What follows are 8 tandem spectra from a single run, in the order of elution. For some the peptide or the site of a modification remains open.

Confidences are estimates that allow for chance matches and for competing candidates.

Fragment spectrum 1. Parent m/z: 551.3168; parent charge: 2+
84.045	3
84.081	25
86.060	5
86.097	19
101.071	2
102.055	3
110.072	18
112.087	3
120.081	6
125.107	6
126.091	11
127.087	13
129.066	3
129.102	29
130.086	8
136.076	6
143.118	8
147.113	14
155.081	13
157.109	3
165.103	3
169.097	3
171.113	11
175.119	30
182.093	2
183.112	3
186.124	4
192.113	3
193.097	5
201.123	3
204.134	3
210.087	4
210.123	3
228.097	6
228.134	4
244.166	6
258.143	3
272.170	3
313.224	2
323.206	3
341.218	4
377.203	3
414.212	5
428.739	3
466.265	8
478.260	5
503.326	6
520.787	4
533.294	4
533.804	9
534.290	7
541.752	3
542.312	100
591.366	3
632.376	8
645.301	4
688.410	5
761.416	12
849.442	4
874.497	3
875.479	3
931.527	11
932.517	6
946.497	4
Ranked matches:
* [+42.0106]-KGIEESLKR	0.90
Interpreted peaks:
precursor-H2O++: 542.312
y1+: 175.119
immonium K-NH3: 84.081
immonium L/I: 86.097
y6+: 761.416
y8+: 931.527
b1+: 171.113
y8++: 466.265
a1+: 143.118
y5+: 632.376
y4+: 503.326
b2+: 228.134
b3+: 341.218
immonium E: 102.055
immonium E-H2O: 84.045
y7+: 874.497
y1-H2O+: 157.109
immonium R-NH3: 112.087
SL internal: 201.123
b3-H2O+: 323.206
b2-H2O+: 210.123
SL-H2O internal: 183.112
a3+: 313.224

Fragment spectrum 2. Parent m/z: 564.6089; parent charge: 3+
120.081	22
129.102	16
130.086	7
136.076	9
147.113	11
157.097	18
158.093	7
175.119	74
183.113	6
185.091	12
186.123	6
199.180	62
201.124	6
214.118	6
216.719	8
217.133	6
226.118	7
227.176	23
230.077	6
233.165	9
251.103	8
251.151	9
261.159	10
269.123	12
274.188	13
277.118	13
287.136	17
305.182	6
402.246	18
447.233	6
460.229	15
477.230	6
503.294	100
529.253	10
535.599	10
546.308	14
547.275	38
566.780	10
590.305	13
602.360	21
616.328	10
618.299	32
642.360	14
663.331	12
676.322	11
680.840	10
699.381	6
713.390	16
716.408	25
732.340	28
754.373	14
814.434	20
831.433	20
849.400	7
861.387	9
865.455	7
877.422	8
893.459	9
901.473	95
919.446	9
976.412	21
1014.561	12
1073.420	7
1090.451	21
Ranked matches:
* [+42.0106]-RFNSANEDNVTQVR	0.80
* other	0.20
Interpreted peaks:
y4+: 503.294
y1+: 175.119
b5+: 618.299
b6+: 732.340
y6+: 716.408
immonium F: 120.081
y5+: 602.360
b9+: 1090.451
b8+: 976.412
y7+: 831.433
y3+: 402.246
b3+: 460.229
a5+: 590.305
y2+: 274.188
b4-H2O+: 529.253
b7+: 861.387
y1-NH3+: 158.093
b9-NH3+: 1073.420
DN internal: 230.077
NV-CO internal: 186.123
NV internal: 214.118
y6-NH3+: 699.381
VT-H2O internal: 183.113
VT internal: 201.124

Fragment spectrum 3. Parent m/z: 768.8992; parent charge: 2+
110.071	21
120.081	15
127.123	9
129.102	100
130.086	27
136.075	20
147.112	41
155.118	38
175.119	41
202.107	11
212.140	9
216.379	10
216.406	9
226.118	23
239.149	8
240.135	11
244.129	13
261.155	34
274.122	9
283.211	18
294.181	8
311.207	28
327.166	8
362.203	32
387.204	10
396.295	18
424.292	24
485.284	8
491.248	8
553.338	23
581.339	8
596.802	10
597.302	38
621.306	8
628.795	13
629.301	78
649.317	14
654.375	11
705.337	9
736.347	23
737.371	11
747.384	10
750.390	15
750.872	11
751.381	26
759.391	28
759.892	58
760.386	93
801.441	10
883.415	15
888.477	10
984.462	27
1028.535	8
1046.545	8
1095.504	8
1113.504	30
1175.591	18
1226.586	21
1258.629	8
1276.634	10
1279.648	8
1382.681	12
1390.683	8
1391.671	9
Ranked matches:
* [+26.0157]-KGVLETFSGTETNK	0.90
Interpreted peaks:
y1-H2O+: 129.102
precursor-NH3++: 760.386
precursor-H2O++: 759.892
y1+: 147.112
b1+: 155.118
y2+: 261.155
y3+: 362.203
y10+: 1113.504
b3+: 311.207
y1-NH3+: 130.086
y9+: 984.462
b4+: 424.292
y7+: 736.347
b5+: 553.338
y11+: 1226.586
a4+: 396.295
b11+: 1175.591
a3+: 283.211
y8+: 883.415
immonium F: 120.081
y6+: 649.317
y2-NH3+: 244.129
y13+: 1382.681
b6+: 654.375
b12+: 1276.634
b7+: 801.441
b8+: 888.477
a1+: 127.123
b2+: 212.140
y10-H2O+: 1095.504
b13+: 1390.683
b3-NH3+: 294.181
b10-H2O+: 1028.535
b10+: 1046.545
b12-H2O+: 1258.629
y4+: 491.248

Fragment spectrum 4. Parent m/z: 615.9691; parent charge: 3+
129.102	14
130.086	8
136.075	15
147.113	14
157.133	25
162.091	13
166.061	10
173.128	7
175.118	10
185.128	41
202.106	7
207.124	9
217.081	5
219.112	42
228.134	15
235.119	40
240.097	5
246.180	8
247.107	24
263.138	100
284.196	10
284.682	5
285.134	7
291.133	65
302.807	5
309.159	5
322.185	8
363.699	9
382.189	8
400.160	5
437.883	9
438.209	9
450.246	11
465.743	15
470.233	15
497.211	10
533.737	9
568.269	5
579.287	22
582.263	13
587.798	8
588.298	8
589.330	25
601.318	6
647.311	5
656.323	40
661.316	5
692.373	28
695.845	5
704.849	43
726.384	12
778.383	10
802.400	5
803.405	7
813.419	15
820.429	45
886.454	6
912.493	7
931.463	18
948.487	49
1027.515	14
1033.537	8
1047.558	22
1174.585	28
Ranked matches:
* [+26.0157]-TYFPHFDVSHGSAQVK	0.80
* other	0.20
Interpreted peaks:
a2+: 263.138
b2+: 291.133
y13++: 704.849
PH internal: 235.119
y12++: 656.323
y11+: 1174.585
y6+: 589.330
y11-NH3++: 579.287
immonium Y: 136.075
y8+: 813.419
QV internal: 228.134
y13+++: 470.233
y1+: 147.113
y1-H2O+: 129.102
y10+: 1027.515
y7+: 726.384
y14++: 778.383
PHFD internal: 497.211
y7++: 363.699
PH-CO internal: 207.124
y11++ M+1: 588.298
y1-NH3+: 130.086
y11++: 587.798
y2+: 246.180
FPH internal: 382.189
y9+: 912.493
HF internal: 285.134
y13-H2O++: 695.845
y12-H2O++: 647.311
HFD internal: 400.160

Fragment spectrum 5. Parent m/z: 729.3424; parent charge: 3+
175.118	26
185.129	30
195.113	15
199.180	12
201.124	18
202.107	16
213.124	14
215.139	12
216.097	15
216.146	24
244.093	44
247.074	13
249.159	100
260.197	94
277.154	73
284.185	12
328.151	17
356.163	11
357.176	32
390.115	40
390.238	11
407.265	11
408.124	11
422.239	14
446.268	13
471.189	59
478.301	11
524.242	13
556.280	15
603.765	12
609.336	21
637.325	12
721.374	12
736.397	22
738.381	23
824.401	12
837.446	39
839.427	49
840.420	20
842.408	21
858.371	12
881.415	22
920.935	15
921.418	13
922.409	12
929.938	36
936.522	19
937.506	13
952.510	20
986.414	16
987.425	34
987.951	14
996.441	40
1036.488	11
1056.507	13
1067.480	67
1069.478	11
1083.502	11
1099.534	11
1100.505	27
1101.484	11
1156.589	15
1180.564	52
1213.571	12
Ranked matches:
* [+42.0106]-VADPDHDHTGFLTEYVATR	0.85
* other	0.15
Interpreted peaks:
y7+: 839.427
y16++: 929.938
a2+: 185.129
y1+: 175.118
y6+: 738.381
y15++: 881.415
y5+: 609.336
y8+: 952.510
b3+: 328.151
y10+: 1156.589
b2-H2O+: 195.113
y16-H2O++: 920.935
b2+: 213.124
y4+: 446.268
y16-NH3++: 921.418

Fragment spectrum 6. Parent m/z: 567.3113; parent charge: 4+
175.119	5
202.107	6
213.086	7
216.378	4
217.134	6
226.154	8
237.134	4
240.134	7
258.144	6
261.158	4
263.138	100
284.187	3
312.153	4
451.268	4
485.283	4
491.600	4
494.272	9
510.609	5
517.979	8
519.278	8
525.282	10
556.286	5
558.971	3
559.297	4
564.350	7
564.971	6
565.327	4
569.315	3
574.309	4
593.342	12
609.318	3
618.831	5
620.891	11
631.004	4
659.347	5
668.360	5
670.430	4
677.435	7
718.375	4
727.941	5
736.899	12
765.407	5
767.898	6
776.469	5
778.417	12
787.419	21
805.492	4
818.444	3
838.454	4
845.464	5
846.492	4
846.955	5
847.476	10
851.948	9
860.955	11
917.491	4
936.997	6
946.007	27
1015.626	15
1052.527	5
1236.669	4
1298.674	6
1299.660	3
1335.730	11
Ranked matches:
* GSLVHVKDTDIAVHTFLGIPF	0.99
Interpreted peaks:
y2+: 263.138
b18++: 946.007
b15++: 787.419
b6+: 593.342
b14++: 736.899
b15-H2O++: 778.417
b13+: 1335.730
b16++: 860.955
b15+++: 525.282
b5+: 494.272
b16-H2O++: 851.948
b3-H2O+: 240.134
b18-H2O++: 936.997
b3+: 258.144
b12++: 618.831
b10+: 1052.527
b13++: 668.360
b17++: 917.491
b14+++: 491.600
b18+++: 631.004
b12+: 1236.669
VH internal: 237.134
b16+++: 574.309
FL internal: 261.158
b8-H2O+: 818.444

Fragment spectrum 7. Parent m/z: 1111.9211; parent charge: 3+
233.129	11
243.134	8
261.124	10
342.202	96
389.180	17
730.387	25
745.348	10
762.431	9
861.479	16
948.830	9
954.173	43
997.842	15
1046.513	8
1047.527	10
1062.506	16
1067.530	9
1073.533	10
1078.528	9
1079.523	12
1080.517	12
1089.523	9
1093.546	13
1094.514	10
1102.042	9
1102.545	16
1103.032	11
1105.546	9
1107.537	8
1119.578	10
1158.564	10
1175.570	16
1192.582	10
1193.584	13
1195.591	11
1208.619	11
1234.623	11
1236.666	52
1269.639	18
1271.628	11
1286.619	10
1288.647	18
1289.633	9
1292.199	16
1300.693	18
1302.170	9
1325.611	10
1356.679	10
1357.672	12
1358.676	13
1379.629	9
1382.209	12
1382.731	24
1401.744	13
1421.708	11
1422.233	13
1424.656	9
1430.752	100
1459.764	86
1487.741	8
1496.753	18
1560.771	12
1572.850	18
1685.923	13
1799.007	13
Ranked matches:
* VLEMPYQGGELSMVILLPKDIEDESTGLKK as its M+1 isotope	0.90
Interpreted peaks:
y26++: 1430.752
b3+: 342.202
y13+: 1459.764
y23++: 1236.666
y13++: 730.387
y14+: 1572.850
y24++: 1300.693
PYQ internal: 389.180
y10-NH3+: 1102.545
y24-NH3++: 1292.199
y15+: 1685.923
y16+: 1799.007
y26-NH3++: 1422.233
y25++: 1382.209
y28++: 1560.771
PY-CO internal: 233.129
y11+: 1234.623
y10+: 1119.578
PY internal: 261.124
b12-H2O+: 1286.619
y7+: 762.431
y27-NH3++: 1487.741
LE internal: 243.134

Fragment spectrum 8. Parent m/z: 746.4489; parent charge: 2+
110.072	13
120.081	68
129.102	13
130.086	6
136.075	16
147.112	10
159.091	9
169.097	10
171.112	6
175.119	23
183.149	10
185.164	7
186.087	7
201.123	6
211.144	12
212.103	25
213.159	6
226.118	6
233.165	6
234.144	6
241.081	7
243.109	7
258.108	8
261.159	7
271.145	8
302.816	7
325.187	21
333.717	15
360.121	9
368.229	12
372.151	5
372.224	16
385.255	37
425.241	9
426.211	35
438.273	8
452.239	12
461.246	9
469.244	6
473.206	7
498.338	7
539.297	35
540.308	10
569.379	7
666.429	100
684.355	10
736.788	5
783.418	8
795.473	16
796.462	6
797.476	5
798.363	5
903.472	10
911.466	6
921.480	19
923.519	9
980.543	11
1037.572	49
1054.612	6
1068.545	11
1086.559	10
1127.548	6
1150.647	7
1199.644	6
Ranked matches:
* [+26.0157]-ANLIASVLAQIPQK	0.35
* other	0.65
Interpreted peaks:
b2+: 212.103
b3+: 325.187
y3+: 372.224
y1-H2O+: 129.102
y1+: 147.112
b4+: 438.273
y1-NH3+: 130.086
y10+: 1054.612

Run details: Derived from Mus musculus. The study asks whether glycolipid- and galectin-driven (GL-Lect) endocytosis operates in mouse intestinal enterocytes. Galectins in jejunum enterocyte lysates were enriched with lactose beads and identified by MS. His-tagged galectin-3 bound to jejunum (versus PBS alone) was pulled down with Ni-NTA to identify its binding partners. Experimental condition: strain: C57BL/6; material: jejunum enterocytes. Cleaved with trypsin. Spectra were acquired by HCD fragmentation.